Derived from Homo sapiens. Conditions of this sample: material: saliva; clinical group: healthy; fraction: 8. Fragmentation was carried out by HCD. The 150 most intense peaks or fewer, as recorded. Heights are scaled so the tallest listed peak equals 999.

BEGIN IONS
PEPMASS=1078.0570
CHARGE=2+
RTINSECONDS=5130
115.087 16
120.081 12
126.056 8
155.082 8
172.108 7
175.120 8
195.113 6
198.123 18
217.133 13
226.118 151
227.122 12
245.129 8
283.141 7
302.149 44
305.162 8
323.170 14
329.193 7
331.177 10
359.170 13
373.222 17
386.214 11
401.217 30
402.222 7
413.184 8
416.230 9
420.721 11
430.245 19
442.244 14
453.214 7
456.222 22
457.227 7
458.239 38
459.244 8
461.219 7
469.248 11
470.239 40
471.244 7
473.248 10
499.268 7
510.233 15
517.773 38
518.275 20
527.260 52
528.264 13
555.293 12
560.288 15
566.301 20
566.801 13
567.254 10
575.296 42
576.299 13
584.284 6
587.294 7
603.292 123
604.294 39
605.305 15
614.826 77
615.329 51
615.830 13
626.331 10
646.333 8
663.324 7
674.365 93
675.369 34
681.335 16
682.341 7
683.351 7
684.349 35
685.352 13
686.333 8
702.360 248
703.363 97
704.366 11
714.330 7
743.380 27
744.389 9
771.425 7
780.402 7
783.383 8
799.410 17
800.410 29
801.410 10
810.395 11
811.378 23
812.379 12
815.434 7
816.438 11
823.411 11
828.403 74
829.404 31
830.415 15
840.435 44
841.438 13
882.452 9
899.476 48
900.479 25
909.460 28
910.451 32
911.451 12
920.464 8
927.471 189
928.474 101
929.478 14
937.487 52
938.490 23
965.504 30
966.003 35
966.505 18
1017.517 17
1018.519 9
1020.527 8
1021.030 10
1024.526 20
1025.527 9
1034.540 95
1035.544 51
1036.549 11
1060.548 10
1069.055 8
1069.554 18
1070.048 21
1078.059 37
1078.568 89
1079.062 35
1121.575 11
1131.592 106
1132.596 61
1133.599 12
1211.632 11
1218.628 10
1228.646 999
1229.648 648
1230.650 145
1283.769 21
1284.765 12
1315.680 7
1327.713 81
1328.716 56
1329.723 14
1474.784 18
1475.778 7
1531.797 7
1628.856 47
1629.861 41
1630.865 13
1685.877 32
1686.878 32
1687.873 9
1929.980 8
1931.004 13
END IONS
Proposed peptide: PQPFGPGFVPPPPPPPYGPGR
Reliability: 99%
Modified residues: none; Calculated monoisotopic mass: 2154.1051 Da; Precursor mass error: -2.6 ppm; Explained intensity: 82%; Source protein: Submaxillary gland androgen-regulated protein 3B (SMR3B, P02814); Residues: 38-58; Organism: Homo sapiens; Precursor neutral mass: 2154.099 Da
What each peak is:
* 120.081 = imm. F
* 155.082 = internal GP
* 175.120 = y1+
* 195.113 = internal PP
* 198.123 = a2+
* 217.133 = internal PF-CO
* 226.118 = b2+
* 227.122 = b2+ iso1
* 245.129 = internal PF
* 302.149 = internal PFG
* 305.162 = b3-H2O+
* 323.170 = b3+
* 329.193 = y3+
* 359.170 = internal FGPG
* 386.214 = y4+
* 401.217 = internal PGFV
* 402.222 = internal PGFV iso1
* 442.244 = a4+
* 453.214 = b4-NH3+
* 456.222 = internal PFGPG
* 457.227 = internal PFGPG iso1
* 470.239 = b4+
* 471.244 = b4+ iso1
* 499.268 = a5+
* 510.233 = b5-NH3+
* 517.773 = y10++
* 518.275 = y10++ iso1
* 527.260 = b5+
* 528.264 = b5+ iso1
* 566.301 = y11++
* 566.801 = y11++ iso1
* 603.292 = internal PFGPGF
* 604.294 = internal PFGPGF iso1
* 614.826 = y12++
* 615.329 = y12++ iso1
* 615.830 = y12++ iso2
* 646.333 = y6+
* 663.324 = b7-H2O+
* 681.335 = b7+
* 682.341 = b7+ iso1
* 743.380 = y7+
* 744.389 = y7+ iso1
* 800.410 = a8+
* 801.410 = a8+ iso1
* 810.395 = b8-H2O+
* 811.378 = b8-NH3+
* 812.379 = b8-NH3+ iso1
* 823.411 = y8-NH3+
* 828.403 = b8+
* 829.404 = b8+ iso1
* 840.435 = y8+
* 841.438 = y8+ iso1
* 899.476 = a9+
* 900.479 = a9+ iso1
* 909.460 = b9-H2O+
* 910.451 = b9-NH3+
* 911.451 = b9-NH3+ iso1
* 920.464 = y9-NH3+
* 927.471 = b9+
* 928.474 = b9+ iso1
* 929.478 = b9+ iso2
* 937.487 = y9+
* 938.490 = y9+ iso1
* 965.504 = y19++
* 966.003 = y19++ iso1
* 966.505 = y19++ iso2
* 1017.517 = y10-NH3+
* 1018.519 = y10-NH3+ iso1
* 1024.526 = b10+
* 1025.527 = b10+ iso1
* 1034.540 = y10+
* 1035.544 = y10+ iso1
* 1036.549 = y10+ iso2
* 1069.055 = precursor-H2O++
* 1069.554 = precursor-NH3++
* 1070.048 = precursor-NH3++ iso1
* 1078.059 = precursor++
* 1078.568 = precursor++ iso1
* 1079.062 = precursor++ iso2
* 1121.575 = b11+
* 1131.592 = y11+
* 1132.596 = y11+ iso1
* 1133.599 = y11+ iso2
* 1218.628 = b12+
* 1228.646 = y12+
* 1229.648 = y12+ iso1
* 1230.650 = y12+ iso2
* 1315.680 = b13+
* 1327.713 = y13+
* 1328.716 = y13+ iso1
* 1329.723 = y13+ iso2
* 1474.784 = y14+
* 1475.778 = y14+ iso1
* 1531.797 = y15+
* 1628.856 = y16+
* 1629.861 = y16+ iso1
* 1630.865 = y16+ iso2
* 1685.877 = y17+
* 1686.878 = y17+ iso1
* 1687.873 = y17+ iso2